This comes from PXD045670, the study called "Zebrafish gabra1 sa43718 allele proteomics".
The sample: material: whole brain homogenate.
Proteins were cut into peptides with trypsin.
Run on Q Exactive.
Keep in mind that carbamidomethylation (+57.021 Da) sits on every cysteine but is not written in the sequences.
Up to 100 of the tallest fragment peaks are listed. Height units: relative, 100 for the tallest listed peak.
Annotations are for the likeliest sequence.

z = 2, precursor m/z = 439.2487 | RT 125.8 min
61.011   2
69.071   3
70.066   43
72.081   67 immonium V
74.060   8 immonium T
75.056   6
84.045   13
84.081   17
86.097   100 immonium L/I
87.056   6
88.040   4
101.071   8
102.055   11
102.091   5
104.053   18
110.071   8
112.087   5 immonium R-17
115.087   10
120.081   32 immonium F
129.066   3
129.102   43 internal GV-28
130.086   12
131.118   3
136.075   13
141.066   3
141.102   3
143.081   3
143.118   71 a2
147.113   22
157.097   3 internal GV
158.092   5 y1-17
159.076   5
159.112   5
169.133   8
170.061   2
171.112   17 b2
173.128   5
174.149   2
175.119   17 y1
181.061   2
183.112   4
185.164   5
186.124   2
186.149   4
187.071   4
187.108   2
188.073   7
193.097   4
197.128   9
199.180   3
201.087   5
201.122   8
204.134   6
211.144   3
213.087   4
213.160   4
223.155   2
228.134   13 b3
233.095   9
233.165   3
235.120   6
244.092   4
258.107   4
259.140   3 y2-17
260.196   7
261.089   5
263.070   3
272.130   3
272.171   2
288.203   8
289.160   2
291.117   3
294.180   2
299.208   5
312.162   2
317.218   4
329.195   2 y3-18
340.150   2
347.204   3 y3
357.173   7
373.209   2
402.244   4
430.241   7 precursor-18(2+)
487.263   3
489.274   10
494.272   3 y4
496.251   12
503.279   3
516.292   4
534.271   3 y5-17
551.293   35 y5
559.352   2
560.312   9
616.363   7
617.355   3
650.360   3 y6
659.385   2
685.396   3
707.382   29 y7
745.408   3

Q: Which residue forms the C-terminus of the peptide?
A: Arginine, symbol R.

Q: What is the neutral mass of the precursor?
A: 876.483 Da, i.e. (m/z − 1.00728) × 2.

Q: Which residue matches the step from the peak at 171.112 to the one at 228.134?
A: The distance between the peaks is 57.022, which fits the residue mass of glycine (G), 57.021.

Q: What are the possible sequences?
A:
1) GIGVGFATR, 99%